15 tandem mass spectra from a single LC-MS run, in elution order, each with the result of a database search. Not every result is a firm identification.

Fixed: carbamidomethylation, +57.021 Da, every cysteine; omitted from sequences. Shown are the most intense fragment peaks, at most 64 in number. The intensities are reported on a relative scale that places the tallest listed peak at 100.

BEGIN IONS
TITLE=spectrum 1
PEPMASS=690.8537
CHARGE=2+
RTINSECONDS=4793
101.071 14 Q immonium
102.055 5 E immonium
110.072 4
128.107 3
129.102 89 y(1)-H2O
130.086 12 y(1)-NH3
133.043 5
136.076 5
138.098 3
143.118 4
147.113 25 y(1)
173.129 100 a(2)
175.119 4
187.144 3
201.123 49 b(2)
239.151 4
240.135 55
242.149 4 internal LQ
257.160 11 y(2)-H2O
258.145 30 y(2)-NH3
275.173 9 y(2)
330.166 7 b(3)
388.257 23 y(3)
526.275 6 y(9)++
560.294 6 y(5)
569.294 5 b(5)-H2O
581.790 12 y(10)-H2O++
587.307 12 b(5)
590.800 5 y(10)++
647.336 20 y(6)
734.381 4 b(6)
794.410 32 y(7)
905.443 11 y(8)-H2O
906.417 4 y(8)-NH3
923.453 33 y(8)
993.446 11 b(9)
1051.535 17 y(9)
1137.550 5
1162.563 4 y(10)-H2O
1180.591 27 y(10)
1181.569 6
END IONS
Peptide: SIEKEFSGDLQK
Probability correct: 99%
Competing matches: -
Explained intensity: 85%

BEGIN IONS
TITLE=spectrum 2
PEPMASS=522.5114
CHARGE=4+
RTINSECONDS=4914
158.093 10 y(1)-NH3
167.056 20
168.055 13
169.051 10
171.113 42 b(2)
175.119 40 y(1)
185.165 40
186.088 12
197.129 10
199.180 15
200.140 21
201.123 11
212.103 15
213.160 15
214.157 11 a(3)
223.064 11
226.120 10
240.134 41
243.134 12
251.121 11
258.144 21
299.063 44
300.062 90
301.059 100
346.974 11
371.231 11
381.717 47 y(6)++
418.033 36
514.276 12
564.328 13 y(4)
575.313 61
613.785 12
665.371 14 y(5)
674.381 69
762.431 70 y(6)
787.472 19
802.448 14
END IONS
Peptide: GLANPSKDDYYTPTFNKR
Probability correct: 90%
Competing matches: -
Explained intensity: 24%

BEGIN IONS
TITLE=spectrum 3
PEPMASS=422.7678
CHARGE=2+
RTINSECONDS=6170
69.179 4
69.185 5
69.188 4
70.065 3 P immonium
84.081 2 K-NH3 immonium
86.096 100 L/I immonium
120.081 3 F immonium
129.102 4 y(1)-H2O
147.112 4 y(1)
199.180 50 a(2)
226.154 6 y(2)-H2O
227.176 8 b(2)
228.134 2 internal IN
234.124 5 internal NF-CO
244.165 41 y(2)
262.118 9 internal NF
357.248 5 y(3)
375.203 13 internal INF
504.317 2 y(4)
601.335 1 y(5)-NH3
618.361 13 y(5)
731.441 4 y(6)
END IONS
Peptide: LINFLPK
Probability correct: 99%
Competing matches: -
Explained intensity: 95%

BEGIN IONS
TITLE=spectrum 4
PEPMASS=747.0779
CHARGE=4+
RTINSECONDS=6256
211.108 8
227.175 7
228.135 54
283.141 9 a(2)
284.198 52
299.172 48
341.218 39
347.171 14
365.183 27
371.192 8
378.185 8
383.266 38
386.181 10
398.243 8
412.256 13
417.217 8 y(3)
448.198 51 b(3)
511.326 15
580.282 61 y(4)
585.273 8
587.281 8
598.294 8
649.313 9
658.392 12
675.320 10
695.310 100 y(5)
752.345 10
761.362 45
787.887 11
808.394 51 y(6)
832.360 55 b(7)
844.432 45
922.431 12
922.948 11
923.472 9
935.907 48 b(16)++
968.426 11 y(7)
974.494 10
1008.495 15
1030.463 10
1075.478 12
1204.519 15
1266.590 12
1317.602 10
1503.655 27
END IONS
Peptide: FYHPSEAPPISDHDYNFCIDYQNR
Probability correct: 90%
Competing matches: -
Explained intensity: 38%

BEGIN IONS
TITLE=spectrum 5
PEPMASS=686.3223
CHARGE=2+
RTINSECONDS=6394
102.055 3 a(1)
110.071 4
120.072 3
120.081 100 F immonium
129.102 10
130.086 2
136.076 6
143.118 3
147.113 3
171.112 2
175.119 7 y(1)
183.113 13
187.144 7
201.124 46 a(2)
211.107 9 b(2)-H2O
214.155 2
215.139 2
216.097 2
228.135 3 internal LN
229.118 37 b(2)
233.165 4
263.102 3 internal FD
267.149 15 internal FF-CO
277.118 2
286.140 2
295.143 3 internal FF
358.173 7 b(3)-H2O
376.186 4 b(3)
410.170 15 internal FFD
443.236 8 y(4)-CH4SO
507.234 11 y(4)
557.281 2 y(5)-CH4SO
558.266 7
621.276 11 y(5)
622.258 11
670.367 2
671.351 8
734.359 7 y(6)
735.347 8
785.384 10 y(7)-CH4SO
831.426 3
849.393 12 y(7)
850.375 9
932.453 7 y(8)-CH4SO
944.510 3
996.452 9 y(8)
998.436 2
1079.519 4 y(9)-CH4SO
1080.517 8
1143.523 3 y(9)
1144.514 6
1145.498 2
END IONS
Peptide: EVFFDLNGQM(+15.99)R
Probability correct: 99%
Competing matches: -
Explained intensity: 71%

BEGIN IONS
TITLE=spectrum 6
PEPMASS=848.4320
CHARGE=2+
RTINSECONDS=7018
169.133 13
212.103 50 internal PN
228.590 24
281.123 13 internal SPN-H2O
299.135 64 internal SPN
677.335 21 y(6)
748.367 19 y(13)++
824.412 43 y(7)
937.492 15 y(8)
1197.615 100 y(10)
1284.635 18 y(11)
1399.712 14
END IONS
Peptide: LSPNSPYLFSMVGQR
Probability correct: 90%
Competing matches: -
Explained intensity: 87%

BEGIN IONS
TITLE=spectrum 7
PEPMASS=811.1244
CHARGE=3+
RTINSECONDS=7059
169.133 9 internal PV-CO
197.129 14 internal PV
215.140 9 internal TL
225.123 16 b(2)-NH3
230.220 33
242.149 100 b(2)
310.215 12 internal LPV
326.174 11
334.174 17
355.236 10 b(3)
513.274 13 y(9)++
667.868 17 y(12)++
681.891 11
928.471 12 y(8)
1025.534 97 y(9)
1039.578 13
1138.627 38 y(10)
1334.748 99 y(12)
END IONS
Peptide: IQIETLQGTLPVLPSHSVETIR
Probability correct: 90%
Competing matches: -
Explained intensity: 84%

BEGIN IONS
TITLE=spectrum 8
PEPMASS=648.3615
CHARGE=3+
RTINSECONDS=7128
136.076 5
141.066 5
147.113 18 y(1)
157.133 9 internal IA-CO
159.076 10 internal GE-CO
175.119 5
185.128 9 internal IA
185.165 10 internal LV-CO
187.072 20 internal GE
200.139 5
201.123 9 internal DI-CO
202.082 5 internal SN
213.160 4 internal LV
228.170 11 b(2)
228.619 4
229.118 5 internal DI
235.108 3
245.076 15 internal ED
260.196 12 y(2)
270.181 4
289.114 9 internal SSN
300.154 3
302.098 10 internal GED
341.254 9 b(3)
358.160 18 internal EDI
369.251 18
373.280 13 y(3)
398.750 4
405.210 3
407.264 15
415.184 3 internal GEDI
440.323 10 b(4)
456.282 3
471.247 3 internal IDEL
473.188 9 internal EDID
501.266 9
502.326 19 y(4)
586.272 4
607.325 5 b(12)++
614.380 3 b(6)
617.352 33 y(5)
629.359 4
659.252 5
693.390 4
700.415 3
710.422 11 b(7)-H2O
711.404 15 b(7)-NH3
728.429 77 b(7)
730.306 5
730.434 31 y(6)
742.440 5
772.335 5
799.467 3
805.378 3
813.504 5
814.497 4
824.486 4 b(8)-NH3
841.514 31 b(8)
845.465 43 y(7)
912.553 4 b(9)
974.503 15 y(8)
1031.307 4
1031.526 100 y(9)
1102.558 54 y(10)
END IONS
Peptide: VKLVSSNIAGEDIDELLK
Probability correct: 99%
Competing matches: -
Explained intensity: 83%

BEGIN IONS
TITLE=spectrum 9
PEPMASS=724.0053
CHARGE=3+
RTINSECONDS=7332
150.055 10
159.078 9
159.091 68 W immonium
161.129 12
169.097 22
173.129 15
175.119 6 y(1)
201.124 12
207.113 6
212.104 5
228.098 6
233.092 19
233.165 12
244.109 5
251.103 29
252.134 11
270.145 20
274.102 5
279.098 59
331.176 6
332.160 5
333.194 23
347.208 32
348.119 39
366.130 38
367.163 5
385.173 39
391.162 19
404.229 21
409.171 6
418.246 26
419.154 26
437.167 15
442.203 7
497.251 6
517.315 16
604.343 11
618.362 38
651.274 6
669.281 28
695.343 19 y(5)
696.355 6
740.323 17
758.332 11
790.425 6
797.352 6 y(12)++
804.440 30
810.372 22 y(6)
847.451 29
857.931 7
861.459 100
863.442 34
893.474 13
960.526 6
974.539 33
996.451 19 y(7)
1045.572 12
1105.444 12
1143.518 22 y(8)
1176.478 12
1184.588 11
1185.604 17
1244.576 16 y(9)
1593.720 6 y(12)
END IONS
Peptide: AGFTTVADYTFWDYDNKR
Probability correct: 90%
Competing matches: -
Explained intensity: 15%

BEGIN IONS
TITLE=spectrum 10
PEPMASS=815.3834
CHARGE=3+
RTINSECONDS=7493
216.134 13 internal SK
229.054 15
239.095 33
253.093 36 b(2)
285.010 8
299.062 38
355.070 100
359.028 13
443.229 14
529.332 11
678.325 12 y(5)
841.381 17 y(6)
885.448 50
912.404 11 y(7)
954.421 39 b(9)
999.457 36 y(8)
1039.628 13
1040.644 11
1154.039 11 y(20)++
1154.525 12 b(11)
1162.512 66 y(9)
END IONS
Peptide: HDTGLSLDDISKYSAYWESTR
Probability correct: 90%
Competing matches: -
Explained intensity: 45%

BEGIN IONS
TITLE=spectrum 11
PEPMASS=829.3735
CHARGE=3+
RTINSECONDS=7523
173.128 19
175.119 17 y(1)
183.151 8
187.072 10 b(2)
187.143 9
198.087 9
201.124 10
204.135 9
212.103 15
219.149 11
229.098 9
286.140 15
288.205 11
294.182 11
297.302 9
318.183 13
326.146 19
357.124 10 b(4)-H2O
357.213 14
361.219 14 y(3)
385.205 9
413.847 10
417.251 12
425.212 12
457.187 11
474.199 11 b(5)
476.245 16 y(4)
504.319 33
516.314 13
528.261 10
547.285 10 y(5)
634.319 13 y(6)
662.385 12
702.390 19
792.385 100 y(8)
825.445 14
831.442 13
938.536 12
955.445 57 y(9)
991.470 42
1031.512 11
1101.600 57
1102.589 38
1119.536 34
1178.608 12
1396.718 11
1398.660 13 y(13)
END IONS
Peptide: EGGMVEWGELDSQLYGTSADSVR
Probability correct: 90%
Competing matches: -
Explained intensity: 32%

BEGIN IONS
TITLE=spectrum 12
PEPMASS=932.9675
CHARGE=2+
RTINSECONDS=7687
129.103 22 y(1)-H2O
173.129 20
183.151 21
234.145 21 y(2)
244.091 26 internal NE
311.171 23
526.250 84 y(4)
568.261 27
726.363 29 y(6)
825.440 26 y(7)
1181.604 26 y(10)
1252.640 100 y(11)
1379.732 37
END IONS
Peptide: AANENLAENLVSIYESK
Probability correct: 90%
Competing matches: -
Explained intensity: 72%

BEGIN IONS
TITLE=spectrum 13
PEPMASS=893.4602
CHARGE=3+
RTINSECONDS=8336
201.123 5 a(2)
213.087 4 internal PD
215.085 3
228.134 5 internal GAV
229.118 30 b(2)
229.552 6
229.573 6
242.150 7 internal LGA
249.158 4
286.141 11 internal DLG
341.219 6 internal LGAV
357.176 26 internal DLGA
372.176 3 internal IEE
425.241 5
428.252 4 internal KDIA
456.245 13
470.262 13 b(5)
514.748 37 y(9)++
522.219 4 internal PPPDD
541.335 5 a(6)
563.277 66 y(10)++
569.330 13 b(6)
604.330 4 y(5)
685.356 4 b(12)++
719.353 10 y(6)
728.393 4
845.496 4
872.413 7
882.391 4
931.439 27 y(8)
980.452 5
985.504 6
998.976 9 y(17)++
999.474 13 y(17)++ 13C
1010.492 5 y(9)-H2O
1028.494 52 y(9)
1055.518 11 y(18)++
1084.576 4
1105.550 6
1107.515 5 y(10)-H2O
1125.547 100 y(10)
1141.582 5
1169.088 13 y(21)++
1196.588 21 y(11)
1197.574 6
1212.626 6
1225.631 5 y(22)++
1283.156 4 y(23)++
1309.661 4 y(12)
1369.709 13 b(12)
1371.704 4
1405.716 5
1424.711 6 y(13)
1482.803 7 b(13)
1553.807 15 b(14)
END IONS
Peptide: IDLGAVIEEWKDIAPPPDDKEAEK
Probability correct: 99%
Competing matches: -
Explained intensity: 85%

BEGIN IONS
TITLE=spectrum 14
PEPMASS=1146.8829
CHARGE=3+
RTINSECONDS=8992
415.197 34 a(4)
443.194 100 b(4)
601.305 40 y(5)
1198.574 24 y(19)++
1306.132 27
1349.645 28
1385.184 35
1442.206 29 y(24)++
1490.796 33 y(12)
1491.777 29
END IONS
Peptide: (-17.03)-QPSFLDASVDTYFIDEHPELFQFKPSQNR
Probability correct: 60%
Competing matches: something unlisted [40%]

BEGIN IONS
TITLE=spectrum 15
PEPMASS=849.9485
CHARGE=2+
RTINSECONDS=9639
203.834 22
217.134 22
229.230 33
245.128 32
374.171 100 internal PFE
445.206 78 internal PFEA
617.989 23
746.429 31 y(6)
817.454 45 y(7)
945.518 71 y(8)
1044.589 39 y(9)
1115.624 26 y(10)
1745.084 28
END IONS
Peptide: (-17.03)-QVPFEAVQAMDVILR
Probability correct: 90%
Competing matches: -
Explained intensity: 71%

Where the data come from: Organism: Caenorhabditis elegans. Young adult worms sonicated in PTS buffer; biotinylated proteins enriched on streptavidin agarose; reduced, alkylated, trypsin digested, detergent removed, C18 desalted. The sample: material: whole animals, neuronal proteins labelled by TurboID; genotype: pan-neuronal pkc-1(A160E) gain of function; pan-neuronal TurboID; time: young adult; extract: streptavidin-enriched proteins, total peptides. The proteins had been digested by trypsin. MS2 spectra: HCD, acquired on Q Exactive HF.